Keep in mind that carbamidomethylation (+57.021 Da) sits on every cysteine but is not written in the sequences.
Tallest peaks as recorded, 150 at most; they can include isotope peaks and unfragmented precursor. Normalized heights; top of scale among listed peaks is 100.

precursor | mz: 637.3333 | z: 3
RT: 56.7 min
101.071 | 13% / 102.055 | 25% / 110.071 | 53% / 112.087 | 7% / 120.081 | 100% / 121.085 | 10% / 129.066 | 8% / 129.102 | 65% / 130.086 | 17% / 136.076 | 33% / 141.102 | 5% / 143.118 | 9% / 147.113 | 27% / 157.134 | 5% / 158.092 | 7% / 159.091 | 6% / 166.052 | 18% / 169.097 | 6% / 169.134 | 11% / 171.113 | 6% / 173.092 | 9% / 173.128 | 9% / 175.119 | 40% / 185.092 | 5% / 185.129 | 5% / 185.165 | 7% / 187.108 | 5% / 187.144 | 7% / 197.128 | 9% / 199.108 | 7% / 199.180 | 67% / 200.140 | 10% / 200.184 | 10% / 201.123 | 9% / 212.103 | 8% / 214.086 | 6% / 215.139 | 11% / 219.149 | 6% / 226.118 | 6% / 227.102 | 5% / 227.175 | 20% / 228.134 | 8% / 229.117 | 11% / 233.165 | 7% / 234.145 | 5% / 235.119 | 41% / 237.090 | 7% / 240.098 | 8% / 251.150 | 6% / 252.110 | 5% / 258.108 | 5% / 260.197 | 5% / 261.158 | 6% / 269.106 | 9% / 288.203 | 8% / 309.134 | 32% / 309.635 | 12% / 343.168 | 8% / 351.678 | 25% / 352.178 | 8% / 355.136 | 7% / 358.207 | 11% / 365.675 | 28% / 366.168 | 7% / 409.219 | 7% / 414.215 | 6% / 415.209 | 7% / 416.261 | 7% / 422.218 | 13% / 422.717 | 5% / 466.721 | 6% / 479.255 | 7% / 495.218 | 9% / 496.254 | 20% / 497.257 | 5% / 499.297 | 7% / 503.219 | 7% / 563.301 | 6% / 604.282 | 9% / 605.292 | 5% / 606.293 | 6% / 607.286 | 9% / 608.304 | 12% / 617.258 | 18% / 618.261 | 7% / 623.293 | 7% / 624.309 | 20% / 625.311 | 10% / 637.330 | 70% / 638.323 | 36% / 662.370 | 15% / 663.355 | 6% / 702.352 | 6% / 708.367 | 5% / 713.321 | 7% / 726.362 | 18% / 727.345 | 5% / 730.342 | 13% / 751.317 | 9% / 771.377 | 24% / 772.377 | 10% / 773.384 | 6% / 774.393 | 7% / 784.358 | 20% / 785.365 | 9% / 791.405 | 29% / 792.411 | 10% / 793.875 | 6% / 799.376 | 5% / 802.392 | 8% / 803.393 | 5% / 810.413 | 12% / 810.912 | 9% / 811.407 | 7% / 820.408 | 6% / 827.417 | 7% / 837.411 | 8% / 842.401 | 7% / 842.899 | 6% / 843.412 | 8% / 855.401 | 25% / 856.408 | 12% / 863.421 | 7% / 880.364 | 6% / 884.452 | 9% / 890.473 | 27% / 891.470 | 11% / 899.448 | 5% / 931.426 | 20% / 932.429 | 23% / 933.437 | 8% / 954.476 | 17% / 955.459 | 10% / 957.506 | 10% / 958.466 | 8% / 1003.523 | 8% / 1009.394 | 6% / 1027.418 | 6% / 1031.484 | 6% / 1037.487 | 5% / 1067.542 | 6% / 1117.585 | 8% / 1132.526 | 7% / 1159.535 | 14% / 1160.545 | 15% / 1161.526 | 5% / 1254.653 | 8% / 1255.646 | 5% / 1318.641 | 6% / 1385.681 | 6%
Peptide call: LLPHMHNIVEYM[Oxidation]LQR, very strong
Elemental formula: C85H136N24O22S2; Theoretical neutral mass: 1908.9702 Da; Mass error: +4.1 ppm; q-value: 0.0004; Source protein: Transportin-1 (TNPO1, Q92973); Location: 258-272; Precursor neutral mass: 1908.978 Da
Assignments: imm(Q) = 101.07, imm(E) = 102.06, imm(H) = 110.07, imm(R-17) = 112.09, imm(Y) = 136.08, y1-17 = 158.09, y1 = 175.12, a2 = 199.18, a2 13C = 200.18, b2 = 227.18, y3 = 416.26, b7^2 = 422.22, b7^2 13C = 422.72, y4-64 = 499.30, int(PHMH) = 503.22, y4 = 563.30, int(PHMHN) = 617.26, int(PHMHN) 13C = 618.26, parent^3 = 637.33, y5 = 726.36, int(PHMHNI) = 730.34, y6-64 = 791.41, y6-64 13C = 792.41, y12^2 = 793.88, y13-64^2 = 810.41, y13-64^2 13C = 810.91, y13-64^2 13C2 = 811.41, y13^2 = 842.40, y13^2 13C = 842.90, y6 = 855.40, y6 13C = 856.41, y7-64 = 890.47, y7-64 13C = 891.47, y7 = 954.48, y8 = 1067.54, y10-64 = 1254.65, y10 = 1318.64

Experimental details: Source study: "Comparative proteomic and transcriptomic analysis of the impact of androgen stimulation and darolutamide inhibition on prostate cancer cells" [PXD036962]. This sample is of Homo sapiens origin. Proteolytic enzyme: trypsin. The instrument in this experiment was Q Exactive Plus; ions were fragmented by HCD.